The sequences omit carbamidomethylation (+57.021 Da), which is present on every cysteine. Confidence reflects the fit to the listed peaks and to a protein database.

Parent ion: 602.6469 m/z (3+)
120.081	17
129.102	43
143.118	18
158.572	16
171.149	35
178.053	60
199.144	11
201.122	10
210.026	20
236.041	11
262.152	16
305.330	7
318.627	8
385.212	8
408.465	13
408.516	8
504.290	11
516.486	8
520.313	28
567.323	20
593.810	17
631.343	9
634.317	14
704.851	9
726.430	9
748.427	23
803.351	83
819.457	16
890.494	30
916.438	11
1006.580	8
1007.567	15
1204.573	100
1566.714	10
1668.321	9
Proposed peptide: TRATDEEIAAVEPLYK, very likely, 90%
Modifications: none
Calculated mass: 1804.9207 Da
Precursor error: -1.0 ppm
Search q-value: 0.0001
Organism: Escherichia coli
Neutral mass: 1804.919 Da
Order not fixed by the main ion series: T1-D5, V11-E12, P13-K16
Assigned peaks: 803.35 -> b7, 129.10 -> y1-H2O, 890.49 -> y8, 520.31 -> y4, 748.43 -> y6, 819.46 -> y7, 916.44 -> b8, 631.34 -> y11 2+, 385.21 -> int EIAA

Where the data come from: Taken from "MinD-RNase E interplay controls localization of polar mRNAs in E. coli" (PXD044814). Organism(s): Escherichia coli. Sample details: strain: chi1488 (minicell-producing); material: minicells (cell poles); extract: anti-GFP pull-down of MS2-GFP-bound RNA, on-bead tryptic digest. The enzyme used for digestion was trypsin. The instrument was Q Exactive Plus. Where isotope peaks gave a fragment's charge, it was converted to its singly charged m/z.